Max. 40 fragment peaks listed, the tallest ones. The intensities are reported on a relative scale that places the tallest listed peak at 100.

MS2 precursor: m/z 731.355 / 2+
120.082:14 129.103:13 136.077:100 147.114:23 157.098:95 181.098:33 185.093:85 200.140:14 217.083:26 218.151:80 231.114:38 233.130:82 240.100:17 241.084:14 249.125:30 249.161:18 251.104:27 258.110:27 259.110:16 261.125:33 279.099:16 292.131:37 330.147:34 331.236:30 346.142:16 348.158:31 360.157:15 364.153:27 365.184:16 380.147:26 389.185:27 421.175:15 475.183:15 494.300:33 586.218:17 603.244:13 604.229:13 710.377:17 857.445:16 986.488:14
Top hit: SPYQEFTDYLAK (prob. 99%)
Residues the ladder does not order: S1-P2, T7-D8
Fragment assignments: immonium F (120.082), y1-H2O (129.103), immonium Y (136.077), y1 (147.114), a2 (157.098), b2 (185.093), y2-H2O (200.140), TD internal (217.083), y2 (218.151), FT-H2O internal (231.114), PY-CO internal (233.130), QE-H2O internal (240.100), FT internal (249.125), DY-CO internal (251.104), QE internal (258.110), PY internal (261.125), DY internal (279.099), YQ internal (292.131), b3-H2O (330.147), y3 (331.236), FTD-H2O internal (346.142), b3 (348.158), FTD internal (364.153), TDY internal (380.147), PYQ internal (389.185), YQE internal (421.175), y4 (494.300), y6 (710.377), y7 (857.445), y8 (986.488)

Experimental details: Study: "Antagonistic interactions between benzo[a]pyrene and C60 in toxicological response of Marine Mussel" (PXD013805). Species of origin: Mytilus galloprovincialis. Conditions of this sample: material: digestive gland. Digestion enzyme: trypsin. Which instrument? LTQ Orbitrap Velos.